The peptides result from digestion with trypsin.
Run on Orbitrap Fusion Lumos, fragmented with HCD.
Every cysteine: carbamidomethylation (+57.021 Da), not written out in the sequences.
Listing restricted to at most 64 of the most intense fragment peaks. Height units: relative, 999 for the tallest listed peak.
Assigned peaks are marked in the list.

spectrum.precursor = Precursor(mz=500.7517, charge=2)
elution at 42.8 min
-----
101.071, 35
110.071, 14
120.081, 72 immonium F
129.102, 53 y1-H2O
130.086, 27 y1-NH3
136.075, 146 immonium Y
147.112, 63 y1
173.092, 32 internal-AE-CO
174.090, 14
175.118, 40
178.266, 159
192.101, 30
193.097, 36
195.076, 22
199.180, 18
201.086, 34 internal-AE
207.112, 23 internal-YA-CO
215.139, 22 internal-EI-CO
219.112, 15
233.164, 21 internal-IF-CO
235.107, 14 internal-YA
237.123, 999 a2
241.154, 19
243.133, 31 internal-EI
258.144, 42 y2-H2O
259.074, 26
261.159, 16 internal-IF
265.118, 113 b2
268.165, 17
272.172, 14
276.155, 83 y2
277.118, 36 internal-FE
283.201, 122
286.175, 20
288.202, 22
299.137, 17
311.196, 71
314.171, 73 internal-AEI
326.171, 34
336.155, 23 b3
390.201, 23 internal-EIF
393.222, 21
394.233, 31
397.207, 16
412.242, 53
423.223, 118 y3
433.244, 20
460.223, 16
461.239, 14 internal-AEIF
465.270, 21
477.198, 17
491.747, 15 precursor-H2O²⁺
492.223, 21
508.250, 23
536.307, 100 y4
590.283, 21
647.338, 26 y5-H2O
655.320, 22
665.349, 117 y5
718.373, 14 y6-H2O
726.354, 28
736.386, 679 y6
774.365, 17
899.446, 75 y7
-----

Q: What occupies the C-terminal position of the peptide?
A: Lysine (K).

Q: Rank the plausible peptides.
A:
1. TYAEIFEK	0.99

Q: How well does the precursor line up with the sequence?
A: m/z (calc) = 500.7529; error = -2.5 ppm.